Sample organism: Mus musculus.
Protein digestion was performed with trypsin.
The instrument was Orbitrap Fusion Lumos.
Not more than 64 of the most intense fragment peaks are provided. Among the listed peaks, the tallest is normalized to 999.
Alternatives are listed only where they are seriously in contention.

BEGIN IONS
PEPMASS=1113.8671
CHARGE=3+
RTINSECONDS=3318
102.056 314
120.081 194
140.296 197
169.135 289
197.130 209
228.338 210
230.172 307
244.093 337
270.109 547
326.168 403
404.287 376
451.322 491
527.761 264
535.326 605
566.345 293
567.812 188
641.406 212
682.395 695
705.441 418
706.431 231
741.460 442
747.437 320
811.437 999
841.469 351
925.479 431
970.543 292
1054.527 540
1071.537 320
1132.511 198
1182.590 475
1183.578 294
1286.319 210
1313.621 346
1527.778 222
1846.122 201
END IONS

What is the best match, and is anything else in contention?
(+304.21)-VMFENEQMVMPGDPVEMTEFQDK(+304.21)
P(correct): 90%

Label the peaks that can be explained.
451.322 y1
566.345 y2
841.469 y4
1527.778 y10
404.287 b1
535.326 b2
682.395 b3
811.437 b4
925.479 b5
1054.527 b6
1182.590 b7
1313.621 b8
169.135 int PV-CO
197.130 int PV
244.093 int EN
270.109 int PGD
102.056 imm E
120.081 imm F